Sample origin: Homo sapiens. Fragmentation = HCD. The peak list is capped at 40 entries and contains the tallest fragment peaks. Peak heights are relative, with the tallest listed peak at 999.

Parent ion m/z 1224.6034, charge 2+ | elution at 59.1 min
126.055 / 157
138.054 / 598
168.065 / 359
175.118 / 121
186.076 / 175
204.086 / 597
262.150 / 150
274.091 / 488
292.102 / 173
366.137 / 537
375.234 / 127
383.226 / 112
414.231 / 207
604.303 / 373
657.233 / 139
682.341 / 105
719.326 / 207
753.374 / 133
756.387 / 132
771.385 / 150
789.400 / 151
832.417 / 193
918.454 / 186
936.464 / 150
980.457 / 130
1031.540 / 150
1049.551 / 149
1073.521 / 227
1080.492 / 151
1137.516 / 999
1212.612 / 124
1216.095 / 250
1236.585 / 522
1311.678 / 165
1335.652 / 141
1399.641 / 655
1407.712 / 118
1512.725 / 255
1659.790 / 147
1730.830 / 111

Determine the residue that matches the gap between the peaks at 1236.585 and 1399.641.
Gap of 163.056 observed, consistent with residue mass 163.063 for tyrosine (Y).

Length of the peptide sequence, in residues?
23 residues in total.

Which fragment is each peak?
175.12 -> y1 | 262.15 -> y2 | 375.23 -> y3 | 383.23 -> b4-H2O | 604.30 -> y6 | 719.33 -> y7 | 771.39 -> b8-H2O | 789.40 -> b8 | 832.42 -> y8 | 918.45 -> b9-H2O | 936.46 -> b9 | 1031.54 -> b10-H2O | 1049.55 -> b10 | 1073.52 -> y11-CH4SO | 1080.49 -> y10 | 1137.52 -> y11 | 1212.61 -> b11 | 1216.10 -> parent-NH3++ | 1236.59 -> y12 | 1311.68 -> b12 | 1335.65 -> y13-CH4SO | 1399.64 -> y13 | 1512.73 -> y14 | 1659.79 -> y15 | 1730.83 -> y16

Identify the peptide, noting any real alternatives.
#1 SVTLSTEAFLYVGTM(ox)LDGGDLSR, 0.99